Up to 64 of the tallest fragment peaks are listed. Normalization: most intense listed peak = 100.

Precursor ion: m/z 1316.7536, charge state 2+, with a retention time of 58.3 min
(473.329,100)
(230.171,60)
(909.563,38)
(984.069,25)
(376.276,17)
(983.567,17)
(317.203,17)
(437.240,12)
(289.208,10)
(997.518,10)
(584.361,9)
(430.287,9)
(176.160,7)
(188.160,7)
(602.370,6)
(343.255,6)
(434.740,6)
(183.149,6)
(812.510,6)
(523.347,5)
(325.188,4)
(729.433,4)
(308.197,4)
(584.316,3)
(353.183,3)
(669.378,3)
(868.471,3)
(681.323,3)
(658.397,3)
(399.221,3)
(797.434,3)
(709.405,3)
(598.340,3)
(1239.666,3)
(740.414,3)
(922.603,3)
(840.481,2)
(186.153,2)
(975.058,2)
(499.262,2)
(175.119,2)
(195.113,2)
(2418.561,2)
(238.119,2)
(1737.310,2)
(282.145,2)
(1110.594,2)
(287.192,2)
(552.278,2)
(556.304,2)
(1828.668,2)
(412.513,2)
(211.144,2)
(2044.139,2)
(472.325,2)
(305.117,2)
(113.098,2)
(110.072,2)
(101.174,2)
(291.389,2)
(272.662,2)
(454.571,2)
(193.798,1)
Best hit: (tmt)-SPPSAAGAELGALTASIPPLEPK(tmt) (99%)
Formula: C113[13C]8H200N26[15N]2O36 | Calculated mass: 2631.4889 Da | Share of listed intensity explained: 68% | Bond coverage: 13 of 22 | Taxon: Mus musculus | Precursor neutral mass: 2631.493 Da | Cleavage: one end was not made by the enzyme
Peak identities:
(473.329,100) <y2+>
(230.171,60) <cleaved tag>
(909.563,38) <y6+>
(984.069,25) <unknown>
(376.276,17) <y1+>
(983.567,17) <unknown>
(317.203,17) <b1+>
(437.240,12) <PPLE internal>
(289.208,10) <a1+>
(997.518,10) <b9+>
(584.361,9) <y3-H2O+>
(430.287,9) <unknown>
(176.160,7) <unknown>
(188.160,7) <unknown>
(602.370,6) <y3+>
(343.255,6) <unknown>
(434.740,6) <unknown>
(183.149,6) <IP-CO internal>
(812.510,6) <y5+>
(523.347,5) <unknown>
(325.188,4) <unknown>
(729.433,4) <unknown>
(308.197,4) <IPP internal>
(584.316,3) <unknown>
(353.183,3) <PPSA internal>
(669.378,3) <b5+>
(868.471,3) <b8+>
(681.323,3) <unknown>
(658.397,3) <unknown>
(399.221,3) <unknown>
(797.434,3) <b7+>
(709.405,3) <unknown>
(598.340,3) <b4+>
(1239.666,3) <unknown>
(740.414,3) <b6+>
(922.603,3) <unknown>
(840.481,2) <a8+>
(186.153,2) <unknown>
(975.058,2) <unknown>
(499.262,2) <unknown>
(175.119,2) <unknown>
(195.113,2) <PP internal>
(2418.561,2) <unknown>
(238.119,2) <unknown>
(1737.310,2) <unknown>
(282.145,2) <PPS internal>
(1110.594,2) <b10+>
(287.192,2) <unknown>
(552.278,2) <unknown>
(556.304,2) <unknown>
(1828.668,2) <unknown>
(412.513,2) <unknown>
(211.144,2) <IP internal>
(2044.139,2) <unknown>
(472.325,2) <unknown>
(305.117,2) <unknown>
(113.098,2) <unknown>
(110.072,2) <unknown>
(101.174,2) <unknown>
(291.389,2) <unknown>
(272.662,2) <unknown>
(454.571,2) <unknown>
(193.798,1) <unknown>

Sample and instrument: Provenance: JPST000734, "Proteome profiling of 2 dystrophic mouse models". Organism of origin: Mus musculus. Sample conditions: strain: C57BL/6 background; material: tibialis anterior muscle; health: mixed: healthy and Duchenne muscular dystrophy models; time: 16 weeks of age; multiplexed genotypes: wild type, mdx, mdx52 (3 mice each); fraction: IEF fraction 54. Proteolytic enzyme: trypsin. Measured on Q Exactive (HCD).